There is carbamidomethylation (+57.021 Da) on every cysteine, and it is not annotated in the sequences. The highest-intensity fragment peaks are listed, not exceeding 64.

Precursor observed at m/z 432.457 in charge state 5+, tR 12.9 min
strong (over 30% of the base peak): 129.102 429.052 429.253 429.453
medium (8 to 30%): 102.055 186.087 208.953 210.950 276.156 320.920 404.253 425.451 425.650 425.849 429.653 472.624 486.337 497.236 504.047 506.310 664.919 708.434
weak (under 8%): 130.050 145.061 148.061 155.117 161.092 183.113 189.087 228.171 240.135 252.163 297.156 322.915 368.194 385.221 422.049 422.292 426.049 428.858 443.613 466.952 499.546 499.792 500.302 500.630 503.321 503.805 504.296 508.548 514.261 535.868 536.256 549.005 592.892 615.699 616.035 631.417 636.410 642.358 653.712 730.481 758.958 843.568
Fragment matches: {"y1 +E": 148.061, "y2 +K": 276.156, "y3 +K": 404.253, "y4 +V": 503.321, "y4(2+)": 252.163, "y5 +K": 631.417, "y6 +V": 730.481, "y7 +I": 843.568, "y7(2+)": 422.292, "y8(2+) +K": 486.337, "y9(2+) +V": 535.868, "y10(2+) +N": 592.892, "y11(2+) +S": 636.410, "y12(2+) +G": 664.919, "y12(3+)": 443.613, "y13(2+) +S": 708.434, "y13(3+)": 472.624, "y14(2+) +T": 758.958, "y14(3+)": 506.310, "y15(3+) +K": 549.005, "y17(3+) +AE": 615.699, "y18(3+) +N": 653.712, "b4": 385.221, "b5 +E": 514.261, "b6 +K": 642.358, "y1-H2O": 130.050, "b2-NH3": 183.113, "b3-NH3": 297.156, "b4-NH3": 368.194, "b5-NH3": 497.236, "b11-NH3(2+)": 536.256, "p-H2O(5+)": 428.858, "p-NH3(5+)": 429.052, "int SG": 145.061, "int TS-CO": 161.092, "int AN": 186.087, "int TS": 189.087, "int VK": 228.171, "imm E": 102.055, "p-NH3(5+) iso1": 429.253, "p-NH3(5+) iso2": 429.453, "p-NH3(5+) iso3": 429.653, "y17(3+) iso1": 616.035}
ID: KANAEKTSGSNVKIVKVKKE (99%)
Modifications: none
Elemental formula: C93H168N28O30
Calculated monoisotopic mass: 2157.2481 Da
Cleavages seen: 18 of 19
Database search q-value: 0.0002
Source protein: ATP synthase F(1) complex subunit epsilon, mitochondrial (ATP5F1E, P56381)
Position in protein: 32-51
Protein's organism: Homo sapiens
Measured neutral mass: 2157.249 Da
Order taken from the database: K1-A2

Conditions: Sample: Homo sapiens. Recorded for this sample: material: prefrontal cortex, sarkosyl-insoluble filament extract; clinical group: FTLD-TDP type C; extract: sarkosyl-insoluble, chymotrypsin digest; fraction: 3. Proteolytic enzyme: chymotrypsin. Fragment spectra were generated by HCD and measured on Q Exactive Plus.